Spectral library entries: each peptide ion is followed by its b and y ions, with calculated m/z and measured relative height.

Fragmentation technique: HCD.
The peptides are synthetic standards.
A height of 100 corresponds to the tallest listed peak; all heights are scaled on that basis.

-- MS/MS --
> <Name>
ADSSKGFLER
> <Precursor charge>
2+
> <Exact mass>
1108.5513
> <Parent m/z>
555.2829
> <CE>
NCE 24
mz  Relative intensity [%]  label
175.119  10.0  y1
187.071  5.0  b2
274.103  3.0  b3
304.162  2.0  y2
361.135  4.0  b4
375.219  6.0  y6++
417.246  6.0  y3
418.735  7.0  y7++
462.251  100.0  y8++
489.230  6.0  b5
519.764  16.0  y9++
564.314  5.0  y4
621.336  53.0  y5
693.320  1.0  b7
749.430  12.0  y6
806.404  1.0  b8
836.462  7.0  y7
923.495  7.0  y8
935.447  8.0  b9

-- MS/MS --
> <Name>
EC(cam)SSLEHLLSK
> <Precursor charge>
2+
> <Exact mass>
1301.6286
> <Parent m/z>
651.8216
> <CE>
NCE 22
mz  Relative intensity [%]  label
147.113  27.0  y1
234.145  58.0  y2
290.081  52.0  b2
347.229  21.0  y3
377.113  9.0  b3
460.313  19.0  y4
507.285  17.0  y9++
587.300  39.0  y10++
597.372  31.0  y5
706.271  7.0  b6
726.414  40.0  y6
839.499  20.0  y7
843.330  11.0  b7
926.531  26.0  y8
956.414  8.0  b8
1013.563  100.0  y9
1069.498  39.0  b9
1156.530  19.0  b10

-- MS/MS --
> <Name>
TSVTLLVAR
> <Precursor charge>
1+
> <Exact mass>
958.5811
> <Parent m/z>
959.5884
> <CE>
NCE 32
mz  Relative intensity [%]  label
175.119  100.0  y1
246.156  24.0  y2
345.224  19.0  y3
389.203  52.0  b4
458.309  10.0  y4
502.287  47.0  b5
571.393  12.0  y5
615.371  58.0  b6
714.440  13.0  b7
858.541  12.0  y8